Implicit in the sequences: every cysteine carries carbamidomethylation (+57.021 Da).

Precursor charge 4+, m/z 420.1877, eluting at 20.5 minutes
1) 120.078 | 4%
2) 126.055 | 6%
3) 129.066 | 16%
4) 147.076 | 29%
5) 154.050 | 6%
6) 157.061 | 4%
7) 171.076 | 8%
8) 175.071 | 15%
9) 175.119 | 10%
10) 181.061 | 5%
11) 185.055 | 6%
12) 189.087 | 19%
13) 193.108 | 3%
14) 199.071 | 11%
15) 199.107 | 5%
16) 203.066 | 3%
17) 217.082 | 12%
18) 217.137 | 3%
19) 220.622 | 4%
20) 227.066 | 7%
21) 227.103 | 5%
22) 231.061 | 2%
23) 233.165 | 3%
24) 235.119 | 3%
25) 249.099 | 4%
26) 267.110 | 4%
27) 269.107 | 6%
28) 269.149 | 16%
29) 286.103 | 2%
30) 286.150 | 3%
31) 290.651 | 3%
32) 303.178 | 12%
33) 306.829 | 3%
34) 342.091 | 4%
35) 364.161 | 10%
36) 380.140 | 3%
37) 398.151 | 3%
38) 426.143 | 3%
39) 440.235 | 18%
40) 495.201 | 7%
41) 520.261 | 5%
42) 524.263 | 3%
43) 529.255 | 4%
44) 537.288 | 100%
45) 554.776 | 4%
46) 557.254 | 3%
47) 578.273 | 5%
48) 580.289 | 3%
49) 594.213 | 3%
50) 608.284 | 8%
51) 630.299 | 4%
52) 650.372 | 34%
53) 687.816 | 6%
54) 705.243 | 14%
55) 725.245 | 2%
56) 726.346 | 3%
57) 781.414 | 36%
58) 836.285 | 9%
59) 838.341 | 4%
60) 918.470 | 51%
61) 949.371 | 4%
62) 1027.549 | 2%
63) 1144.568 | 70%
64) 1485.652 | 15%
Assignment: SSEDDPEHMLPHQR, 99%
Mods: none
Chemical formula: C68H104N22O26S
Calculated mass: 1676.7213 Da
Bond coverage: 12 of 13
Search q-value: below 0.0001
Protein: RNA 3'-terminal phosphate cyclase domain-containing protein (SMACR_01292, A0A8S8ZXJ5)
Peaks accounted for:
ion	m/z
a2	147.076
b2-H2O	157.061
b2	175.071
y1	175.119
int. SE-CO	189.087
int. SE-H2O	199.071
int. PE-CO	199.107
int. DD-CO	203.066
int. SE	217.082
y3++	220.622
int. PE	227.103
int. DD	231.061
int. PH	235.119
int. EH-H2O	249.099
int. EH	267.110
int. HM	269.107
y4++	269.149
b3-H2O	286.103
y2-NH3	286.150
y2	303.178
y7+++	306.829
int. PEH	364.161
int. EHM-H2O	380.140
int. EHM	398.151
y3	440.235
int. PEHM	495.201
y4-NH3	520.261
y8++	524.263
y4	537.288
int. PEHML	608.284
y10++	630.299
y5	650.372
y11++	687.816
y6	781.414
y7	918.470
y9	1144.568
y12-H2O	1485.652

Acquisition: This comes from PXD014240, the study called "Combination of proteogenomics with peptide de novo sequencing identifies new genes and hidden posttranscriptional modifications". Organism of origin: Sordaria macrospora. The sample: strain: R19027 (wild type); genotype: wild type; genome: PRJNA391581; material: mycelium; time: 7 days; medium: BMM liquid medium; method: trypsin digestion, pH 8. Proteins were proteolysed with trypsin.